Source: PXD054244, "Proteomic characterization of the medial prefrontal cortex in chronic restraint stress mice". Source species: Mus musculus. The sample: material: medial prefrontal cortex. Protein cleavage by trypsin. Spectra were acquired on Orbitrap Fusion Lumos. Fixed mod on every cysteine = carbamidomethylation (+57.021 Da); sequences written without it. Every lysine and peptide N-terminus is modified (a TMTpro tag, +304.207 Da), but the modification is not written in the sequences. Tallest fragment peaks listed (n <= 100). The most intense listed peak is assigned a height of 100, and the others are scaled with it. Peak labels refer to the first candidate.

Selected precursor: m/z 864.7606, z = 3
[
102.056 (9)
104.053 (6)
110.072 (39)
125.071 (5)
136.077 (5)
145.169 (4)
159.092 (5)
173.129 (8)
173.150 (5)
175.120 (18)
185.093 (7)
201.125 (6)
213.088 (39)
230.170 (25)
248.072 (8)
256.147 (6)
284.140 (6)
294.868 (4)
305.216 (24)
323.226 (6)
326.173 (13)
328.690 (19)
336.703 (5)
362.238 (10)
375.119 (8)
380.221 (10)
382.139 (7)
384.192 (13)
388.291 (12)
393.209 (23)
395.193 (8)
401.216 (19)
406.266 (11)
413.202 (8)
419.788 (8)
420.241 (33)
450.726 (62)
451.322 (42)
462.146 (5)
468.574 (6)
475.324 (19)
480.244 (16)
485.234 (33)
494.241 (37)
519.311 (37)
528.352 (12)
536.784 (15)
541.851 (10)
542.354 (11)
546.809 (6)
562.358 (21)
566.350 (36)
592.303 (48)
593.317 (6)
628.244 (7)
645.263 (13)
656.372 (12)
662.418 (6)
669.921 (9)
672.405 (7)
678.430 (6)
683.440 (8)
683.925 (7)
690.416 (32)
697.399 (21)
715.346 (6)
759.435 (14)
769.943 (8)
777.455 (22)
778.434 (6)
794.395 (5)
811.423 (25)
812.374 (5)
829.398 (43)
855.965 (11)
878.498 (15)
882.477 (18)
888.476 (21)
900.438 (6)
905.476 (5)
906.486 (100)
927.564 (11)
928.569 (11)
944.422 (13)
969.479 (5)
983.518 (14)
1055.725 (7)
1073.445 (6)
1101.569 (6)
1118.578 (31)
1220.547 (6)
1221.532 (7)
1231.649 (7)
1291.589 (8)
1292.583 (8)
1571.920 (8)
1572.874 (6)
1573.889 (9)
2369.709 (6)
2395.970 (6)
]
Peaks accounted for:
451.322  y1 +K
566.350  y2 +D
697.399  y3 +M
811.423  y4 +N
882.477  y5 +A
983.518  y6 +T
362.238  b1 +G
475.324  b2 +I
562.358  b3 +S
690.416  b4 +Q
777.455  b5 +S
906.486  b6 +E
1118.578  b8 +PD
1231.649  b9 +L
794.395  y4-NH3
672.405  b4-H2O
759.435  b5-H2O
888.476  b6-H2O
662.418  a4
878.498  a6
326.173  internal PDL
102.056  immonium E
104.053  immonium M
305.216  whole tag
Leading candidate: GISQSEPDLSCMTANMDK
Assignment confidence: very strong, 99%
Molecular formula: C94[13C]14H180N24[15N]4O38S3
Calculated monoisotopic mass: 2591.2527 Da
Precursor error: +2.8 ppm
Share of listed intensity explained: 35%
Bonds covered: 14 of 17
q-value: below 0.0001
Protein match: Voltage-dependent R-type calcium channel subunit alpha-1E (Cacna1e, Q61290)
Position in protein: 1047-1064
Species: Mus musculus